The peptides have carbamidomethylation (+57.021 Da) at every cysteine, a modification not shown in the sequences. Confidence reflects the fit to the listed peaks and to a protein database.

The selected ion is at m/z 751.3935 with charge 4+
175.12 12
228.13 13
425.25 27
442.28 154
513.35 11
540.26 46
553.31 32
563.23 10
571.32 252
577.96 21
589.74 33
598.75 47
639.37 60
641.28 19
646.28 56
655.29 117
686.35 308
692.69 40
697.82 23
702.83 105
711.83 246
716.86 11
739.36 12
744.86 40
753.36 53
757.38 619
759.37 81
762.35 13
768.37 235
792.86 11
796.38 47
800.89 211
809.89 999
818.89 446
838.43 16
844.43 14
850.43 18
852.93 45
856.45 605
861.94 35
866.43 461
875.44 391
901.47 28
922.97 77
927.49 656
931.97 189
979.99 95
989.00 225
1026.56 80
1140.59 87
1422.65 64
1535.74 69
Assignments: 175.12 = y1 +R; 442.28 = y4 +PAV; 571.32 = y5 +E; 686.35 = y6 +D; 757.38 = y7 +A; 856.45 = y8 +V; 927.49 = y9 +A; 1026.56 = y10 +V; 1140.59 = y11 +N; 563.23 = b10²⁺; 598.75 = b11²⁺ +A; 655.29 = b12²⁺ +L; 1422.65 = b13 +L; 711.83 = b13²⁺; 1535.74 = b14 +L; 768.37 = b14²⁺; 818.89 = b15²⁺ +T; 875.44 = b16²⁺ +L; 931.97 = b17²⁺ +L; 989.00 = b18²⁺ +N; 692.69 = b19³⁺ +V; 425.25 = y4-NH3; 553.31 = y5-H2O; 589.74 = b11-H2O²⁺; 646.28 = b12-H2O²⁺; 702.83 = b13-H2O²⁺; 759.37 = b14-H2O²⁺; 809.89 = b15-H2O²⁺; 866.43 = b16-H2O²⁺; 922.97 = b17-H2O²⁺; 979.99 = b18-H2O²⁺; 228.13 = int(LN)
Top candidate: EGKEENDGEHALLLTLLNVAVADEPAVR - 99%
Mods: none
Monoisotopic mass: 3001.5356 Da
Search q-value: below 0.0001
Protein match: Putative GCN1 (BN1205_024090, A0A0F7UX84)
Species: Toxoplasma gondii
Measured neutral mass: 3001.545 Da

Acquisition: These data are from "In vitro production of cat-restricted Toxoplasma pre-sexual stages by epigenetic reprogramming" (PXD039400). The study covers Homo sapiens and Toxoplasma gondii RH. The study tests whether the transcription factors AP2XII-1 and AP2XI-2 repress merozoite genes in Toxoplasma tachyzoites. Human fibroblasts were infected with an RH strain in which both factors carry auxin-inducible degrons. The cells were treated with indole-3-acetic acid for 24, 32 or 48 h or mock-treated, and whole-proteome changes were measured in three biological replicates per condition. Experimental condition: strain: RH AP2XII-1 mAID / AP2XI-2 mAID; material: infected human foreskin fibroblast cells; genotype: AP2XII-1 and AP2XI-2 conditional double knockdown (auxin-inducible degron); treatment: indole-3-acetic acid (AP2 depletion); time: 48 h; medium: DMEM with 10% fetal bovine serum. Digestion enzyme: trypsin. The mass spectrometer used for acquisition was Q Exactive HF.